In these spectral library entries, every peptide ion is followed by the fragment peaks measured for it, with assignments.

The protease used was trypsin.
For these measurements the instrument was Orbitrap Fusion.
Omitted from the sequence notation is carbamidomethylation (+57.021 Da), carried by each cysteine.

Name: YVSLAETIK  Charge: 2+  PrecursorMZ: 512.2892
(860.496 0.066) (y8)
(761.436 0.701) (y7)
(746.997 0.034)
(743.427 0.037) (y7-H2O)
(674.406 0.032) (y6)
(597.323 0.026)
(579.303 0.023)
(561.322 0.121) (y5)
(502.247 0.069)
(490.288 0.084) (y4)
(484.239 0.132)
(472.275 0.024) (y4-H2O)
(466.225 0.057)
(441.781 0.021)
(438.133 0.020)
(401.202 0.066) (internal SLAE)
(397.206 0.023)
(383.189 0.020)
(361.243 0.138) (y3)
(350.173 0.024) (b3)
(326.170 0.022)
(302.133 0.091) (internal AET)
(284.122 0.083) (internal AET-H2O)
(272.159 0.076) (y5-H2O^2)
(263.136 0.123) (b2)
(260.195 0.034) (y2)
(235.143 1.000) (a2)
(215.138 0.036) (internal TI)
(213.087 0.019)
(201.122 0.109) (internal SL)
(201.086 0.070) (internal AE)
(197.128 0.029) (internal TI-H2O)
(196.144 0.017)
(190.122 0.027)
(187.143 0.038) (internal TI-CO)
(187.107 0.021) (internal VS)
(185.128 0.029) (internal LA)
(185.092 0.016)
(175.118 0.022)
(173.127 0.067) (internal SL-CO)
(173.092 0.018) (internal AE-CO)
(165.101 0.017)
P(correct): 99%

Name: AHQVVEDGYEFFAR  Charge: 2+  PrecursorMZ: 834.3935
(1459.677 0.268) (y12)
(1442.644 0.260) (y12-NH3)
(1332.608 0.339)
(1331.621 0.408) (y11)
(1232.551 0.427) (y10)
(1179.606 0.080)
(1133.490 0.183) (y9)
(1125.590 0.065)
(1067.541 0.062)
(1005.448 0.080)
(1004.457 0.224)
(890.427 0.185)
(889.413 0.544) (y7)
(886.458 0.232)
(844.444 0.059)
(825.399 0.082)
(802.414 0.068)
(781.867 0.085)
(540.290 0.085) (y4)
(536.990 0.057)
(492.280 0.522)
(474.266 0.073)
(436.230 0.203) (b4)
(344.162 0.051)
(337.160 0.607) (b3)
(319.148 0.060) (b3-H2O)
(294.178 0.068)
(285.155 0.049)
(266.121 0.051) (internal HQ)
(260.193 0.050)
(245.095 0.194)
(243.132 0.068)
(242.149 0.043)
(231.096 0.070)
(228.134 0.057) (internal QV)
(226.118 0.074)
(209.103 1.000) (b2)
(201.122 0.071)
(200.139 0.065) (internal QV-CO)
(197.127 0.037)
(192.076 0.229)
(181.108 0.082) (a2)
(175.118 0.253) (y1)
(173.128 0.051)
(166.061 0.062)
(159.091 0.049)
P(correct): 99%

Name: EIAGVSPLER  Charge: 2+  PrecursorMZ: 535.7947
(828.453 0.875) (y8)
(757.417 0.493) (y7)
(746.805 0.042)
(700.394 0.142) (y6)
(601.420 0.044)
(601.328 0.801) (y5)
(584.304 0.042) (y5-NH3)
(514.298 0.315) (y4)
(497.270 0.084) (y4-NH3)
(353.181 0.118) (b4-H2O)
(296.159 0.236) (b3-H2O)
(287.133 0.026) (y2-NH3)
(268.164 0.025)
(258.150 0.026)
(257.652 0.035)
(244.130 0.028) (internal GVS)
(243.133 0.135) (b2)
(242.149 0.037) (internal IAG)
(228.134 0.039) (internal AGV)
(226.117 0.023) (internal GVS-H2O)
(225.123 0.037) (b2-H2O)
(215.138 1.000) (a2)
(211.143 0.032) (internal PL)
(207.112 0.085)
(201.123 0.035)
(200.138 0.023)
(197.128 0.234)
(187.108 0.023) (internal VS)
(185.164 0.026)
(183.148 0.027) (internal PL-CO)
(175.118 0.254) (y1)
(173.128 0.020)
(171.113 0.033)
(169.097 0.035) (internal VS-H2O)
(159.091 0.019)
(159.076 0.018)
(157.133 0.038)
(157.096 0.021) (internal GV)
(154.522 0.016)
P(correct): 99%

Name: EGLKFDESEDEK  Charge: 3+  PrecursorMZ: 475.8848
(851.322 0.159) (y7)
(801.377 0.137) (b7-H2O)
(736.308 0.140) (y6)
(718.284 0.200) (y6-H2O)
(690.341 0.791) (b6)
(672.333 1.000) (b6-H2O)
(607.251 0.704) (y5)
(605.305 0.118)
(560.282 0.119)
(557.308 0.550) (b5-H2O)
(553.232 0.128)
(539.293 0.136)
(534.252 0.147)
(520.226 0.476) (y4)
(502.214 0.340) (y4-H2O)
(468.763 0.126)
(466.751 0.165)
(432.247 0.135)
(391.186 0.594) (y3)
(381.224 0.165)
(377.204 0.099)
(276.155 0.994) (y2)
(263.128 0.089)
(263.101 0.323) (internal FD)
(261.156 0.155)
(258.143 0.944) (y2-H2O)
(254.149 0.114)
(249.157 0.093)
(245.075 0.365) (internal DE)
(242.185 0.101) (internal LK)
(240.133 0.391)
(233.164 0.353)
(231.113 0.115)
(227.174 0.083)
(227.066 0.104) (internal DE-H2O)
(219.149 0.127)
(217.081 0.344) (internal ES)
(215.139 0.082)
(201.123 0.135)
(199.180 0.619)
(199.072 0.188) (internal ES-H2O)
(198.122 0.101)
(197.128 0.118)
(189.087 0.157) (internal ES-CO)
(187.144 0.101)
(187.108 0.112)
(187.071 0.086) (b2)
(183.113 0.095)
(181.096 0.144)
(175.118 0.644)
(173.128 0.190)
(173.090 0.107)
(171.113 0.124) (internal GL)
(171.076 0.126)
(169.133 0.095)
(165.956 0.090)
(158.092 0.115)
(157.133 0.157)
(157.096 0.104)
P(correct): 99%